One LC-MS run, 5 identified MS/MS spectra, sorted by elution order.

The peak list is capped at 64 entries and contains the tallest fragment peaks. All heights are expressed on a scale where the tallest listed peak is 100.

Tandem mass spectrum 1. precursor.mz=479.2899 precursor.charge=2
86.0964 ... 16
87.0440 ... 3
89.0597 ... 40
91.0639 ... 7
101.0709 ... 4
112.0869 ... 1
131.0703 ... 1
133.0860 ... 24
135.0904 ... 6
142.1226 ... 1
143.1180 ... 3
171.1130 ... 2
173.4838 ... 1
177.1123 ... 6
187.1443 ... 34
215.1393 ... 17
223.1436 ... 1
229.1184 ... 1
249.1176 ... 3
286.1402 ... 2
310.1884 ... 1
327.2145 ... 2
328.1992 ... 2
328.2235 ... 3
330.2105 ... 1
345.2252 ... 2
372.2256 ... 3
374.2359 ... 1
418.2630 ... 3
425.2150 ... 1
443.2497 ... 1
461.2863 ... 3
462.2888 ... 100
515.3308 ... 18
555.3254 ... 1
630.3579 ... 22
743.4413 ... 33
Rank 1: TLIDGIRVA [0.99]
Molecular formula: C42H76N12O13
Error: -0.2 ppm
Source protein: Protein FAM83D (FAM83D, Q9H4H8)
Observed mass: 956.565 Da
Order not fixed by the main ion series: T1-L2, G5-I6, R7-A9
Matched peaks:
86.0964 ... 16 "Imm-L/I"
87.0440 ... 3 "?"
89.0597 ... 40 "?"
91.0639 ... 7 "?"
101.0709 ... 4 "?"
112.0869 ... 1 "Imm-R-NH3"
131.0703 ... 1 "?"
133.0860 ... 24 "?"
135.0904 ... 6 "?"
142.1226 ... 1 "?"
143.1180 ... 3 "?"
171.1130 ... 2 "y2-H2O"
173.4838 ... 1 "?"
177.1123 ... 6 "?"
187.1443 ... 34 "a2"
215.1393 ... 17 "b2"
223.1436 ... 1 "?"
229.1184 ... 1 "internal-ID"
249.1176 ... 3 "?"
286.1402 ... 2 "internal-IDG"
310.1884 ... 1 "?"
327.2145 ... 2 "y3-H2O"
328.1992 ... 2 "y3-NH3"
328.2235 ... 3 "b3"
330.2105 ... 1 "?"
345.2252 ... 2 "y3"
372.2256 ... 3 "y7^2"
374.2359 ... 1 "?"
418.2630 ... 3 "?"
425.2150 ... 1 "?"
443.2497 ... 1 "b4"
461.2863 ... 3 "?"
462.2888 ... 100 "?"
515.3308 ... 18 "y5"
555.3254 ... 1 "?"
630.3579 ... 22 "y6"
743.4413 ... 33 "y7"

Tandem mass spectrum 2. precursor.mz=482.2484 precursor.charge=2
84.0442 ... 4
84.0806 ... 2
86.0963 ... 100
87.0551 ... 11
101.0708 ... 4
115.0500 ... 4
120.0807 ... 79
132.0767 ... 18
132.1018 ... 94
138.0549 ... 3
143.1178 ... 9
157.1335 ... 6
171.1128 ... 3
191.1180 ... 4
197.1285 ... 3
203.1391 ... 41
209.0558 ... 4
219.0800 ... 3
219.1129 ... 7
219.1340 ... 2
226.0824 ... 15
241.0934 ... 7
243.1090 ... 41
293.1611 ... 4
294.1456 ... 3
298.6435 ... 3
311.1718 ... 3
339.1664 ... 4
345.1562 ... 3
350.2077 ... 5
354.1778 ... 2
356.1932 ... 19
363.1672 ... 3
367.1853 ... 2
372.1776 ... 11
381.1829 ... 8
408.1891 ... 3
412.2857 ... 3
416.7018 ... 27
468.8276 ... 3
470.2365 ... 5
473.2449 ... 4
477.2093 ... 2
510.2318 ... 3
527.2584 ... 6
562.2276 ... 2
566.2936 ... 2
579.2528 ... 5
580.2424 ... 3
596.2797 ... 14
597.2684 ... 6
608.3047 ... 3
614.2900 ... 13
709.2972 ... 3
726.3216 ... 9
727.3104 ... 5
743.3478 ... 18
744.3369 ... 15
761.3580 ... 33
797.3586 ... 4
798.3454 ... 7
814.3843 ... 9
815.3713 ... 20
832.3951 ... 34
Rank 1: NQINGSFAL [0.99]
Molecular formula: C42H66N12O14
Error: +0.1 ppm
Source protein: Mdm2-binding protein (MTBP, Q96DY7)
Observed mass: 962.482 Da
Order not fixed by the main ion series: N1-Q2
Matched peaks:
84.0442 ... 4 "Imm-Q-NH3"
84.0806 ... 2 "?"
86.0963 ... 100 "Imm-L/I"
87.0551 ... 11 "a1"
101.0708 ... 4 "Imm-Q"
115.0500 ... 4 "?"
120.0807 ... 79 "Imm-F"
132.0767 ... 18 "?"
132.1018 ... 94 "y1"
138.0549 ... 3 "?"
143.1178 ... 9 "?"
157.1335 ... 6 "?"
171.1128 ... 3 "?"
191.1180 ... 4 "internal-FA-CO"
197.1285 ... 3 "?"
203.1391 ... 41 "y2"
209.0558 ... 4 "?"
219.0800 ... 3 "?"
219.1129 ... 7 "internal-FA"
219.1340 ... 2 "?"
226.0824 ... 15 "b2-NH3"
241.0934 ... 7 "?"
243.1090 ... 41 "b2"
293.1611 ... 4 "?"
294.1456 ... 3 "?"
298.6435 ... 3 "?"
311.1718 ... 3 "?"
339.1664 ... 4 "b3-NH3"
345.1562 ... 3 "?"
350.2077 ... 5 "y3"
354.1778 ... 2 "?"
356.1932 ... 19 "b3"
363.1672 ... 3 "internal-GSFA"
367.1853 ... 2 "?"
372.1776 ... 11 "?"
381.1829 ... 8 "?"
408.1891 ... 3 "?"
412.2857 ... 3 "?"
416.7018 ... 27 "?"
468.8276 ... 3 "?"
470.2365 ... 5 "b4"
473.2449 ... 4 "prec-H2O^2"
477.2093 ... 2 "?"
510.2318 ... 3 "b5-NH3"
527.2584 ... 6 "b5"
562.2276 ... 2 "?"
566.2936 ... 2 "?"
579.2528 ... 5 "?"
580.2424 ... 3 "?"
596.2797 ... 14 "b6-H2O"
597.2684 ... 6 "b6-NH3"
608.3047 ... 3 "y6"
614.2900 ... 13 "b6"
709.2972 ... 3 "?"
726.3216 ... 9 "?"
727.3104 ... 5 "?"
743.3478 ... 18 "b7-H2O"
744.3369 ... 15 "b7-NH3"
761.3580 ... 33 "b7"
797.3586 ... 4 "?"
798.3454 ... 7 "?"
814.3843 ... 9 "b8-H2O"
815.3713 ... 20 "b8-NH3"
832.3951 ... 34 "b8"

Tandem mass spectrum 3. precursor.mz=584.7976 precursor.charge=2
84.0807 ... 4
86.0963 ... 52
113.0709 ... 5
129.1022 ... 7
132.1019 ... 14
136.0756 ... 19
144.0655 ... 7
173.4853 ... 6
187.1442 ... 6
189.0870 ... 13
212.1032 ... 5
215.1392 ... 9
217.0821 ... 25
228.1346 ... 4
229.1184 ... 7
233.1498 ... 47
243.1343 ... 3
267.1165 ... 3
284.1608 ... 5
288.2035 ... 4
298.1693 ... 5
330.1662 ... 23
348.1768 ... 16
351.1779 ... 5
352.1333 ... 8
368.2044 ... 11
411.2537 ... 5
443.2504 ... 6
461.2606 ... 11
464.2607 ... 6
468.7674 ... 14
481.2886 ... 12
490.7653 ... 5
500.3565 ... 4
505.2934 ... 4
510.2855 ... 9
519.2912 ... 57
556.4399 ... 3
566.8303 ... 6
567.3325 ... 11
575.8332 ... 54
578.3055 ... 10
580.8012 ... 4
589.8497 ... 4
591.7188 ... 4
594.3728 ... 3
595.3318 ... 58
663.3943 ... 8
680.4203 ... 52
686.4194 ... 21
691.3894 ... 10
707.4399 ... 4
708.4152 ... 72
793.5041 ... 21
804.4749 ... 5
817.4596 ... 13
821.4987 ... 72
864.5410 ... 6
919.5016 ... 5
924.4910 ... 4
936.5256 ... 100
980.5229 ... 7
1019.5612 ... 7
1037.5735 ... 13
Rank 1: GMYMGELVRL [0.90]
Molecular formula: C51H85N13O14S2
Error: +2.2 ppm
Source protein: Hexokinase-2 (HK2, P52789)
Observed mass: 1167.581 Da
Order not fixed by the main ion series: G1-M2, G5-E6, L7-V8
Matched peaks:
84.0807 ... 4 "?"
86.0963 ... 52 "Imm-L/I"
113.0709 ... 5 "?"
129.1022 ... 7 "?"
132.1019 ... 14 "y1"
136.0756 ... 19 "Imm-Y"
144.0655 ... 7 "?"
173.4853 ... 6 "?"
187.1442 ... 6 "?"
189.0870 ... 13 "?"
212.1032 ... 5 "?"
215.1392 ... 9 "?"
217.0821 ... 25 "?"
228.1346 ... 4 "?"
229.1184 ... 7 "?"
233.1498 ... 47 "?"
243.1343 ... 3 "?"
267.1165 ... 3 "?"
284.1608 ... 5 "?"
288.2035 ... 4 "y2"
298.1693 ... 5 "?"
330.1662 ... 23 "?"
348.1768 ... 16 "?"
351.1779 ... 5 "?"
352.1333 ... 8 "b3"
368.2044 ... 11 "?"
411.2537 ... 5 "?"
443.2504 ... 6 "?"
461.2606 ... 11 "?"
464.2607 ... 6 "?"
468.7674 ... 14 "?"
481.2886 ... 12 "?"
490.7653 ... 5 "y8^2"
500.3565 ... 4 "y4"
505.2934 ... 4 "?"
510.2855 ... 9 "?"
519.2912 ... 57 "?"
556.4399 ... 3 "?"
566.8303 ... 6 "?"
567.3325 ... 11 "?"
575.8332 ... 54 "?"
578.3055 ... 10 "?"
580.8012 ... 4 "?"
589.8497 ... 4 "?"
591.7188 ... 4 "?"
594.3728 ... 3 "?"
595.3318 ... 58 "?"
663.3943 ... 8 "?"
680.4203 ... 52 "?"
686.4194 ... 21 "y6"
691.3894 ... 10 "?"
707.4399 ... 4 "?"
708.4152 ... 72 "?"
793.5041 ... 21 "?"
804.4749 ... 5 "?"
817.4596 ... 13 "y7"
821.4987 ... 72 "?"
864.5410 ... 6 "?"
919.5016 ... 5 "?"
924.4910 ... 4 "?"
936.5256 ... 100 "?"
980.5229 ... 7 "y8"
1019.5612 ... 7 "?"
1037.5735 ... 13 "?"
Likely co-fragmented peptide: NPRLNILDTL (2+, m/z 584.84): b2 212.1032, y2 233.1498, y3 348.1768, b3 368.2044, y4 461.2606, b4 481.2886, b5 595.3318, b6 708.4152, b7 821.4987, b8 936.5256, b9 1037.5735

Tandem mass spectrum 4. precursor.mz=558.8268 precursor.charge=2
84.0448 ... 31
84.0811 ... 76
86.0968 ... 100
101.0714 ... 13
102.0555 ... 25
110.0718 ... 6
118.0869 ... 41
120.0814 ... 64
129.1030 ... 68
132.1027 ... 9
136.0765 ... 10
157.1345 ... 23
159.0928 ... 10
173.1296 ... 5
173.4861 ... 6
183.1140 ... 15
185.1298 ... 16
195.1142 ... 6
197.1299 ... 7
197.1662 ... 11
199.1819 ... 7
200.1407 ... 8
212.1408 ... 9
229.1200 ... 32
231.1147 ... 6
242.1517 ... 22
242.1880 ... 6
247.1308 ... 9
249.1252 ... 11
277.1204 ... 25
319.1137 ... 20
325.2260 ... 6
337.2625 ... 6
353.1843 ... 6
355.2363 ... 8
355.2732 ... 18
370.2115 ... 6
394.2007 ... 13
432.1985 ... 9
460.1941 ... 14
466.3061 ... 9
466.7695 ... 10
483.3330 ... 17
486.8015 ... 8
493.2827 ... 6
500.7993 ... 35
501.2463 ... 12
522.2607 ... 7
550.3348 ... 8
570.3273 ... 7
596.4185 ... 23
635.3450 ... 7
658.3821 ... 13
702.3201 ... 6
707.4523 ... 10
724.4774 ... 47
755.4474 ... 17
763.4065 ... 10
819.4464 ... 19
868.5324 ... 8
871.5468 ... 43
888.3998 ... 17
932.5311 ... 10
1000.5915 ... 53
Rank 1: ALLGM(ox)DLVRL [0.90]
Molecular formula: C49H89N13O14S
Error: +1.6 ppm
Observed mass: 1115.639 Da
Order not fixed by the main ion series: A1-L2, M5-R9
Matched peaks:
84.0448 ... 31 "?"
84.0811 ... 76 "?"
86.0968 ... 100 "Imm-L/I"
101.0714 ... 13 "?"
102.0555 ... 25 "?"
110.0718 ... 6 "?"
118.0869 ... 41 "?"
120.0814 ... 64 "?"
129.1030 ... 68 "?"
132.1027 ... 9 "y1"
136.0765 ... 10 "?"
157.1345 ... 23 "a2"
159.0928 ... 10 "?"
173.1296 ... 5 "?"
173.4861 ... 6 "?"
183.1140 ... 15 "?"
185.1298 ... 16 "b2"
195.1142 ... 6 "?"
197.1299 ... 7 "?"
197.1662 ... 11 "?"
199.1819 ... 7 "?"
200.1407 ... 8 "?"
212.1408 ... 9 "?"
229.1200 ... 32 "?"
231.1147 ... 6 "?"
242.1517 ... 22 "?"
242.1880 ... 6 "?"
247.1308 ... 9 "?"
249.1252 ... 11 "?"
277.1204 ... 25 "?"
319.1137 ... 20 "?"
325.2260 ... 6 "?"
337.2625 ... 6 "?"
353.1843 ... 6 "?"
355.2363 ... 8 "b4"
355.2732 ... 18 "?"
370.2115 ... 6 "?"
394.2007 ... 13 "?"
432.1985 ... 9 "?"
460.1941 ... 14 "?"
466.3061 ... 9 "?"
466.7695 ... 10 "y8^2"
483.3330 ... 17 "y4-NH3"
486.8015 ... 8 "?"
493.2827 ... 6 "b9^2"
500.7993 ... 35 "?"
501.2463 ... 12 "?"
522.2607 ... 7 "?"
550.3348 ... 8 "?"
570.3273 ... 7 "?"
596.4185 ... 23 "?"
635.3450 ... 7 "?"
658.3821 ... 13 "?"
702.3201 ... 6 "?"
707.4523 ... 10 "?"
724.4774 ... 47 "?"
755.4474 ... 17 "y7-CH4SO"
763.4065 ... 10 "?"
819.4464 ... 19 "y7"
868.5324 ... 8 "y8-CH4SO"
871.5468 ... 43 "?"
888.3998 ... 17 "?"
932.5311 ... 10 "y8"
1000.5915 ... 53 "?"

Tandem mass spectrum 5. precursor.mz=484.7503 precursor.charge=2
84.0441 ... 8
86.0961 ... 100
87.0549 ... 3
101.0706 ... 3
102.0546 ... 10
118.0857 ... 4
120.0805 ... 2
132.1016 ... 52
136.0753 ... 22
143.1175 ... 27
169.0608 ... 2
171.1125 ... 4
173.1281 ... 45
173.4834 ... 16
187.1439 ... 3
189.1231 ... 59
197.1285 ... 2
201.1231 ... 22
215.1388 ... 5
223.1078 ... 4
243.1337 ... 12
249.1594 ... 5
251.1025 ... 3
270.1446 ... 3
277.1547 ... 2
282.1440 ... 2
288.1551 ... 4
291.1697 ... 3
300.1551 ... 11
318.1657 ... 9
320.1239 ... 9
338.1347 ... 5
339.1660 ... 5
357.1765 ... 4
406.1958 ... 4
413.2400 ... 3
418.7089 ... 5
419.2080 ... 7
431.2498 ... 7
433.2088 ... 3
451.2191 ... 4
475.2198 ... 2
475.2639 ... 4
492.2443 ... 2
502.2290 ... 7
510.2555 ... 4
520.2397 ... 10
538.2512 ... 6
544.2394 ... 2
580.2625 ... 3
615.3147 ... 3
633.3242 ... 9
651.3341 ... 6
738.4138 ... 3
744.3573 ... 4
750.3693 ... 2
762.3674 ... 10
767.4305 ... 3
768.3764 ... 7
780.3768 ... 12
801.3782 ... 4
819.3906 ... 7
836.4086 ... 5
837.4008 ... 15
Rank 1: SLSSYLEGL [0.99]
Molecular formula: C43H69N9O16
Error: -0.2 ppm
Source protein: PRELI domain containing protein 3B (PRELID3B, Q9Y3B1)
Observed mass: 967.486 Da
Order not fixed by the main ion series: S1-L2, S4-Y5
Matched peaks:
84.0441 ... 8 "Imm-E-H2O"
86.0961 ... 100 "Imm-L/I"
87.0549 ... 3 "?"
101.0706 ... 3 "?"
102.0546 ... 10 "Imm-E"
118.0857 ... 4 "?"
120.0805 ... 2 "?"
132.1016 ... 52 "y1"
136.0753 ... 22 "Imm-Y"
143.1175 ... 27 "?"
169.0608 ... 2 "?"
171.1125 ... 4 "y2-H2O"
173.1281 ... 45 "a2"
173.4834 ... 16 "?"
187.1439 ... 3 "?"
189.1231 ... 59 "y2"
197.1285 ... 2 "?"
201.1231 ... 22 "b2"
215.1388 ... 5 "internal-LE-CO"
223.1078 ... 4 "internal-SY-CO"
243.1337 ... 12 "internal-LE"
249.1594 ... 5 "internal-YL-CO"
251.1025 ... 3 "internal-SY"
270.1446 ... 3 "b3-H2O"
277.1547 ... 2 "internal-YL"
282.1440 ... 2 "?"
288.1551 ... 4 "b3"
291.1697 ... 3 "?"
300.1551 ... 11 "y3-H2O"
318.1657 ... 9 "y3"
320.1239 ... 9 "internal-SSY-H2O"
338.1347 ... 5 "internal-SSY"
339.1660 ... 5 "?"
357.1765 ... 4 "b4-H2O"
406.1958 ... 4 "internal-YLE"
413.2400 ... 3 "y4-H2O"
418.7089 ... 5 "?"
419.2080 ... 7 "?"
431.2498 ... 7 "y4"
433.2088 ... 3 "?"
451.2191 ... 4 "internal-LSSY"
475.2198 ... 2 "?"
475.2639 ... 4 "?"
492.2443 ... 2 "?"
502.2290 ... 7 "?"
510.2555 ... 4 "a5"
520.2397 ... 10 "b5-H2O"
538.2512 ... 6 "b5"
544.2394 ... 2 "?"
580.2625 ... 3 "?"
615.3147 ... 3 "?"
633.3242 ... 9 "b6-H2O"
651.3341 ... 6 "b6"
738.4138 ... 3 "?"
744.3573 ... 4 "?"
750.3693 ... 2 "y7-H2O"
762.3674 ... 10 "b7-H2O"
767.4305 ... 3 "?"
768.3764 ... 7 "y7"
780.3768 ... 12 "b7"
801.3782 ... 4 "?"
819.3906 ... 7 "b8-H2O"
836.4086 ... 5 "?"
837.4008 ... 15 "b8"

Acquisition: Organism(s): Homo sapiens. Keep in mind that nobody digested this sample with a protease before measuring it. Measured on Orbitrap Fusion (HCD).